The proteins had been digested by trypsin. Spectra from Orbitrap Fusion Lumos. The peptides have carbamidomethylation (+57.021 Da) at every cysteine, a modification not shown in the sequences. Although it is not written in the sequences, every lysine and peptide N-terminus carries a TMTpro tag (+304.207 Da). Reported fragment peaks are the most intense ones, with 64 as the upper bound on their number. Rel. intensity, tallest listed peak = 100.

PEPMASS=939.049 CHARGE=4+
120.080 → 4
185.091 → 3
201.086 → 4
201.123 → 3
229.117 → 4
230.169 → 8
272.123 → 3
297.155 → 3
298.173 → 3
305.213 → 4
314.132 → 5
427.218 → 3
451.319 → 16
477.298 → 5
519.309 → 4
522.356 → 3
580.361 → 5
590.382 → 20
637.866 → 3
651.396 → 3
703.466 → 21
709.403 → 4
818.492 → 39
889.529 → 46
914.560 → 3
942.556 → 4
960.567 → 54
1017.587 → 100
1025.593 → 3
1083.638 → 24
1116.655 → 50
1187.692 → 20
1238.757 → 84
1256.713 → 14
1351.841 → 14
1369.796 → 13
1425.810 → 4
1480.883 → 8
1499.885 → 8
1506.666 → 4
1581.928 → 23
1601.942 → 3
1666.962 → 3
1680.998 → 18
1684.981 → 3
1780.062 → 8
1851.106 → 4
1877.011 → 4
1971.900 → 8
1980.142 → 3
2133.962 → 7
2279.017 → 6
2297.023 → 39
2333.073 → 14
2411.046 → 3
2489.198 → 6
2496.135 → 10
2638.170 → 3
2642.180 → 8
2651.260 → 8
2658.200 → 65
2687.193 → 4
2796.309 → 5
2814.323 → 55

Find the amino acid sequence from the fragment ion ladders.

Converting the precursor at m/z 939.049 (4+) to neutral mass gives 3752.167 Da.

y series, C-terminal end first, starting from the mass of water plus a proton (19.018):
y1 451.319: +432.301 = K(+304.21)
y2 580.361: +129.042 = E
y3 709.403: +129.042 = E
y5 1238.757: +529.354 = tentatively K(+304.21) + P, order unknown
y6 1351.841: +113.084 = L/I
y7 1480.883: +129.042 = E
y8 1581.928: +101.045 = T
y9 1680.998: +99.070 = V
y10 1780.062: +99.064 = V
y11 1851.106: +71.044 = A
y12 1980.142: +129.036 = E
MH+ exceeds the last y ion by 1773.03, corresponding to an unread stretch

Start at 1.007 (a proton) and follow the b series from the N-terminus:
b2 477.298: +476.291 = tentatively A + T, after taking off the terminal +304.21, order unknown
b3 590.382: +113.084 = L/I
b4 703.466: +113.084 = L/I
b5 818.492: +115.026 = D
b6 889.529: +71.037 = A
b7 960.567: +71.038 = A
b8 1017.587: +57.020 = G
b9 1116.655: +99.068 = V
b10 1187.692: +71.037 = A
b ion 1601.942: +414.250 = an unread stretch

b 1601.942 plus y 1980.142 differs from the neutral mass plus two protons by 172.10 = tentatively A + T, order unknown

Combined: [476.291]LLDAAGVA[414.250][172.10]EAVVTEL[529.354]EEK. These steps give only the mass of each gap. Read L as L or I.

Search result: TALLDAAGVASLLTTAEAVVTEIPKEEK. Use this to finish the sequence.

The gap of 476.291 is [+304.2071]-TA, calculated 476.292.
The gap of 414.250 is SLLT, calculated 414.248.
The gap of 172.10 is TA, calculated 172.085.
The gap of 529.354 is PK[+304.2071], calculated 529.355.
Whole peptide: calculated 3752.164 Da, measured 3752.167.

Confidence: almost certain, 99%
Peak annotations: 451.319 = y1, 580.361 = y2, 709.403 = y3, 1238.757 = y5, 1351.841 = y6, 1480.883 = y7, 1581.928 = y8, 1680.998 = y9, 1780.062 = y10, 1851.106 = y11, 1980.142 = y12, 477.298 = b2, 590.382 = b3, 703.466 = b4, 818.492 = b5, 889.529 = b6, 960.567 = b7, 1017.587 = b8, 1116.655 = b9, 1187.692 = b10, 1601.942 = b14, 942.556 = b7-18, 1256.713 = b11-18, 1369.796 = b12-18, 1684.981 = b15-18, 201.086 = internal AE, 201.123 = internal SL, 229.117 = internal LD, 272.123 = internal AEA, 305.213 = tag ion